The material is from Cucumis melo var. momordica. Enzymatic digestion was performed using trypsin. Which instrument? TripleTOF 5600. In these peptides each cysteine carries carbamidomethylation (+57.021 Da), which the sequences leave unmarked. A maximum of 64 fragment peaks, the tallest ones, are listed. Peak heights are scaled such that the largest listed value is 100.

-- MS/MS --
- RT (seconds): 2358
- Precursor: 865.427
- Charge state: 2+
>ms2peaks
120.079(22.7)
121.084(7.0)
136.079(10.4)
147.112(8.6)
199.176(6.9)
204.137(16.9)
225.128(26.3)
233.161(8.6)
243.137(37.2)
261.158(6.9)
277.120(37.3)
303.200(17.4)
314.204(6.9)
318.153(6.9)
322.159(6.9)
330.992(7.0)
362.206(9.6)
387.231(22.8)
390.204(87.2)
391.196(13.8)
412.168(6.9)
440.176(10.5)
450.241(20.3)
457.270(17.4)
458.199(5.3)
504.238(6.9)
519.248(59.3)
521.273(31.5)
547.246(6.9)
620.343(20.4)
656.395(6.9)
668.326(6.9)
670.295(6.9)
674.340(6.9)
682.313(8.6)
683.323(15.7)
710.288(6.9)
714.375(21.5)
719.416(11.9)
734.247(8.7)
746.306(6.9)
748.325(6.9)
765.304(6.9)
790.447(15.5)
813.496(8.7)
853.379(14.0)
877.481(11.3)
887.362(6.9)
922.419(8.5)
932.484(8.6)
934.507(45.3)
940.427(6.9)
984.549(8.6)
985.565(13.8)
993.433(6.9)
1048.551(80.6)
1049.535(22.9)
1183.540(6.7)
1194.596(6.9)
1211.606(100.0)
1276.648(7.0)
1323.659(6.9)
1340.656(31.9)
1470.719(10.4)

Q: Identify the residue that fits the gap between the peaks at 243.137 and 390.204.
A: The difference is 147.067, which corresponds to phenylalanine (F), residue mass 147.068.

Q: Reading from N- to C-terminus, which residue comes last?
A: Residue: lysine (K).

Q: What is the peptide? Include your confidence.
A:
  (+42.01)-SIFEYNGSAVVAM(+15.99)VGK (0.99)

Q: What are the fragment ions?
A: imm(F) at 120.079; y1 at 147.112; y2 at 204.137; b2 at 243.137; int FE at 277.120; y3 at 303.200; a3 at 362.206; b3 at 390.204; y4 at 450.241; b4 at 519.248; y5 at 521.273; y6 at 620.343; b5 at 682.313; y7 at 719.416; y8 at 790.447; b7 at 853.379; y9 at 877.481; y10 at 934.507; y11-CH4SO at 984.549; b9-H2O at 993.433; y11 at 1048.551; y12-NH3 at 1194.596; y12 at 1211.606; y13 at 1340.656; y14-NH3 at 1470.719

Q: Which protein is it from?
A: E3 ubiquitin ligase BIG BROTHER-related-like (E5676_scaffold314G00370, A0A5D3CF09), residues 2 to 17.

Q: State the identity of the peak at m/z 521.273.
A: m/z: 521.273 | Ion: y5 | Description: the last 5 residues (AMVGK), charge 1+

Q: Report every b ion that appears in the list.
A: b2, b3, b4, b5 and b7.